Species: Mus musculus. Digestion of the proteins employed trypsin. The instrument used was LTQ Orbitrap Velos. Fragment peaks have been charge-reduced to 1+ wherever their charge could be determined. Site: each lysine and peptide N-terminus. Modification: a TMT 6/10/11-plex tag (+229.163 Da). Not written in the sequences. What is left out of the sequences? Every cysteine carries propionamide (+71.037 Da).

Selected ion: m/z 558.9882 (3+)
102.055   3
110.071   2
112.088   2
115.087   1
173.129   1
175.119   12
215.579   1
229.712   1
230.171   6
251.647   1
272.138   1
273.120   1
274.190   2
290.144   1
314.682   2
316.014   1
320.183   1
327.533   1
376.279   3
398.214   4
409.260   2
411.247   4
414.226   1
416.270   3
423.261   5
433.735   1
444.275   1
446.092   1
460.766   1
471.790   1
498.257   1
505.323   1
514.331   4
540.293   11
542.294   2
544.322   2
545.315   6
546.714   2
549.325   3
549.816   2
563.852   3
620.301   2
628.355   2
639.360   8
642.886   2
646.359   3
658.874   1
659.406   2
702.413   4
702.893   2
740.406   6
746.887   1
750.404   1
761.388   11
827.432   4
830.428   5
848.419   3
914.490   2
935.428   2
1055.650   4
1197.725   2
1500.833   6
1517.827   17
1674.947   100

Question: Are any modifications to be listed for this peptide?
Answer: The answer is yes: deamidation on N10.

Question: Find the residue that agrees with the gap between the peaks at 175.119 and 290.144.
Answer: The interval measures 115.025 and matches asparagine (N) with deamidation, residue mass 115.027.

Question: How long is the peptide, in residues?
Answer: Peptide length = 11 residues.

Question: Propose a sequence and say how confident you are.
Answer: EKEPIAASTN[Deamidated]R, probability 99%

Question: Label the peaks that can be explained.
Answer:
  102.055 immonium E
  112.088 immonium R-NH3
  175.119 y1
  230.171 cleaved tag
  272.138 y2-H2O
  273.120 y2-NH3
  290.144 y2
  423.261 b3^2
  471.790 b4^2
  563.852 b6^2
  620.301 y6
  642.886 b8^2
  658.874 y10^2
  1055.650 b5
  1197.725 b7
  1500.833 b10
  1674.947 precursor